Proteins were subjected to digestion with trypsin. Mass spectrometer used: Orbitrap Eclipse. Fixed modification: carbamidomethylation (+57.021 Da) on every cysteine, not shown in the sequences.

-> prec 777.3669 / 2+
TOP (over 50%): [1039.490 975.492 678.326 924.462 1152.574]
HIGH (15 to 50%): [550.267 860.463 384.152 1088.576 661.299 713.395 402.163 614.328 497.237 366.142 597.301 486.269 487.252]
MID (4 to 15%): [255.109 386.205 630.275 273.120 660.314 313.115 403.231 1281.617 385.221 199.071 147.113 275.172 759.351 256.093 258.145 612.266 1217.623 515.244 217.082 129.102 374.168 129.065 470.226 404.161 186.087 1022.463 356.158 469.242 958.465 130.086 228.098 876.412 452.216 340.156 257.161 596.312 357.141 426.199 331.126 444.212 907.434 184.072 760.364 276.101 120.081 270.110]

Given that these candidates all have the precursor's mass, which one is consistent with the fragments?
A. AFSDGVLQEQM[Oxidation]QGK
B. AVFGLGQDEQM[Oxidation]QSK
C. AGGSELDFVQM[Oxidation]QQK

C, namely AGGSELDFVQM[Oxidation]QQK. Tally of matched b and y ions: 1 for A, 1 for B and 16 for C.

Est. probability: 0.99
Explained peaks: y8 (1039.490), y8-CH4SO (975.492), y5 (678.326), y7 (924.462), y9 (1152.574), y4 (550.267), y7-CH4SO (860.463), b5-H2O (384.152), y9-CH4SO (1088.576), y5-NH3 (661.299), y6-CH4SO (713.395), b5 (402.163), y5-CH4SO (614.328), b6-H2O (497.237), y4-CH4SO (486.269), a6 (487.252), b4-H2O (255.109), y3-NH3 (386.205), b7 (630.275), b4 (273.120), y3 (403.231), y10 (1281.617), y3-H2O (385.221), int SE-H2O (199.071), y1 (147.113), y2 (275.172), y2-NH3 (258.145), b7-H2O (612.266), y10-CH4SO (1217.623), b6 (515.244), int SE (217.082), y1-H2O (129.102), a5 (374.168), b2 (129.065), int QM[Oxidation]Q (404.161), b3 (186.087), y8-NH3 (1022.463), y1-NH3 (130.086), b9 (876.412), y2-H2O (257.161), int GGSE (331.126), y7-NH3 (907.434), y6-NH3 (760.364), int QM[Oxidation] (276.101), F immonium (120.081)